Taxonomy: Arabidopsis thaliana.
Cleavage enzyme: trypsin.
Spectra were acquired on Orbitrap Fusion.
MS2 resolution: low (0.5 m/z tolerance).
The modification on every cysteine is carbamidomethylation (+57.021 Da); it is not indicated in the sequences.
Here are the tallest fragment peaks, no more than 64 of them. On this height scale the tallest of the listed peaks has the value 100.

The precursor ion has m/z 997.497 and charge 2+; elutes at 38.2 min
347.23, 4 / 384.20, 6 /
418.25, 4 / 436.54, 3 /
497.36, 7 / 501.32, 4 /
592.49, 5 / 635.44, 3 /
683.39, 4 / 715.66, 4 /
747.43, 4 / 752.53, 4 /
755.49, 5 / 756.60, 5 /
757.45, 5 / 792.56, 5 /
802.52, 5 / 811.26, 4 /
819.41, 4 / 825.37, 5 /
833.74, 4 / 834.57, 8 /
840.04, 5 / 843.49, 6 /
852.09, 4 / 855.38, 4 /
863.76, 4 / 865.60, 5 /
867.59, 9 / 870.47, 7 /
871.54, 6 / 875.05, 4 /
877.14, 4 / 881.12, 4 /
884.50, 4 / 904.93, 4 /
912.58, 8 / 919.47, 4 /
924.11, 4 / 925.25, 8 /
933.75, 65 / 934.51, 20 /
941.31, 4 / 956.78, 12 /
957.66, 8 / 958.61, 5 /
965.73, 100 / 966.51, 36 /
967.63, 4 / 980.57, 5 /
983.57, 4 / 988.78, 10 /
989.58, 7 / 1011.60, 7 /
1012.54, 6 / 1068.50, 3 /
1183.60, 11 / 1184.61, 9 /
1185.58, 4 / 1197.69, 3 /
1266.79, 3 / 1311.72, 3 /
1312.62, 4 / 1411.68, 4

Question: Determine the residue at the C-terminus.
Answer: Residue: lysine (K).

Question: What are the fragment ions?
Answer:
ion	m/z
y3	347.23
b3	384.20
y4	418.25
b4	497.36
b7	752.53
a8	884.50
b8	912.58
precursor-H2O(2+)	988.78
b9	1011.60
b10	1068.50
b11	1183.60
b11 iso1	1184.61
b12-H2O	1312.62
b13-H2O	1411.68

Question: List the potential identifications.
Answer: LNRLPSACVGDM[Oxidation]VM[Oxidation]ATVK
Posterior probability: 99%